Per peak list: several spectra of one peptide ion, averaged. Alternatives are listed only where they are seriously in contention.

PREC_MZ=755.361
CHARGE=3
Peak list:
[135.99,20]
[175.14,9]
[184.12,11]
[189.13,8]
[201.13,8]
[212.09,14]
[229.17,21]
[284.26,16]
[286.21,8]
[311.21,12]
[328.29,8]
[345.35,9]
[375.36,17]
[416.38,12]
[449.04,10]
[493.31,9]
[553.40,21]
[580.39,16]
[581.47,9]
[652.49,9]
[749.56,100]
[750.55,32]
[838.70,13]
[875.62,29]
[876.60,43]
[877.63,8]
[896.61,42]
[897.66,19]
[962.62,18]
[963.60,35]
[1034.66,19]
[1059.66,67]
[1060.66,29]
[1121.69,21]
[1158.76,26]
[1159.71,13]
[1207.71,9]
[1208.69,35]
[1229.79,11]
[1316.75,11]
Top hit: NNGSSETGSNSAVYFPVHAAVR [0.99]
PTMs: none | Elemental formula: C96H146N30O34 | Bond coverage: 14 of 21 | Residues the ladder does not order: S4-E6, T7-N10, A20-V21
Peak labels: 175.14 = y1, 201.13 = a2, 212.09 = b2-NH3, 229.17 = b2, 286.21 = b3, 328.29 = y3-NH3, 345.35 = y3, 375.36 = y7 2+, 416.38 = y4, 449.04 = y8 2+, 553.40 = y5, 652.49 = y6, 749.56 = y7, 750.55 = y7 iso1, 838.70 = y16 2+, 896.61 = y8, 897.66 = y8 iso1, 1059.66 = y9, 1060.66 = y9 iso1, 1158.76 = y10, 1159.71 = y10 iso1, 1229.79 = y11, 1316.75 = y12

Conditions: Sample species: Zea mays. Acquired with HCD fragmentation. The fragment scans are low resolution (about ±0.5 m/z).